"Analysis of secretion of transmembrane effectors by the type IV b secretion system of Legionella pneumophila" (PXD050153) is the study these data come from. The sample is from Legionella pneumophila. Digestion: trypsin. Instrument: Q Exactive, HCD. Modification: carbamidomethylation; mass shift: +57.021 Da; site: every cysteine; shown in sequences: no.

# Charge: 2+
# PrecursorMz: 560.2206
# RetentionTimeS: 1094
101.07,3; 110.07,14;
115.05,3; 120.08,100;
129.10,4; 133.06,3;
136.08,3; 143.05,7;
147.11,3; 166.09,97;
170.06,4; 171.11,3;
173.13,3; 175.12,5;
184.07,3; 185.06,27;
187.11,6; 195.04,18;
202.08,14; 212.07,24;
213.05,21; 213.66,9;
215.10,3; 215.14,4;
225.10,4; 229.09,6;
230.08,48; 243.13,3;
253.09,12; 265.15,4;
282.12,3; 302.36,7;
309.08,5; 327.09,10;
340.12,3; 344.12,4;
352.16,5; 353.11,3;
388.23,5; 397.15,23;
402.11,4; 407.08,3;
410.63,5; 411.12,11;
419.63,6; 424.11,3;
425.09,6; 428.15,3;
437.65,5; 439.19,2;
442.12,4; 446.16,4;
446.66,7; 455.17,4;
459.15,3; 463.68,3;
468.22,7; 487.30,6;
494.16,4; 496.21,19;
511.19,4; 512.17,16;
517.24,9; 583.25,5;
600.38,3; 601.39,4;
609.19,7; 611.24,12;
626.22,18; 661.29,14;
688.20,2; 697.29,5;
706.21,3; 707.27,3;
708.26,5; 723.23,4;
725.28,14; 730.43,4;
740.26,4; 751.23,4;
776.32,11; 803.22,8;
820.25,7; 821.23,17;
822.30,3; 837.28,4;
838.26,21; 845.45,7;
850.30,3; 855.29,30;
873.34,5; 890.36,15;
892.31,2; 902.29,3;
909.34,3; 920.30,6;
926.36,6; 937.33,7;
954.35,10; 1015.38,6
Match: DNNDGSHDVF
Match confidence: very strong
Error: +0.1 ppm; Share of listed intensity explained: 59%; Backbone bonds with an ion: 7 of 9; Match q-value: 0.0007; Neutral mass: 1118.427 Da; Peptide ends: one end was not made by the enzyme; Residues whose order the peaks leave open: D1-N2, G5-S6
Ions assigned: imm(F) (120.08), y1+ (166.09), b2+ (230.08), b8+ (855.29), b2-H2O+ (212.07), internal-DGSH (397.15), b2-NH3+ (213.05), b8-NH3+ (838.26), y8+ (890.36), imm(H) (110.07), a2+ (202.08), y6+ (661.29), internal-HD (253.09), y7+ (776.32), b3-NH3+ (327.09), b9+ (954.35), y4+ (517.24), b9-NH3+ (937.33), internal-DV-CO (187.11), a9+ (926.36), b8-NH3++ (419.63), internal-NN (229.09), internal-HDV (352.16), y8-NH3+ (873.34), b7-NH3+ (723.23), y2+ (265.15), b3+ (344.12), b4-NH3+ (442.12), b8-H2O+ (837.28), b7+ (740.26), internal-SH (225.10), internal-GSH (282.12), internal-DV (215.10), internal-SHD (340.12), b8++ (428.15), b4+ (459.15), internal-SHDV (439.19)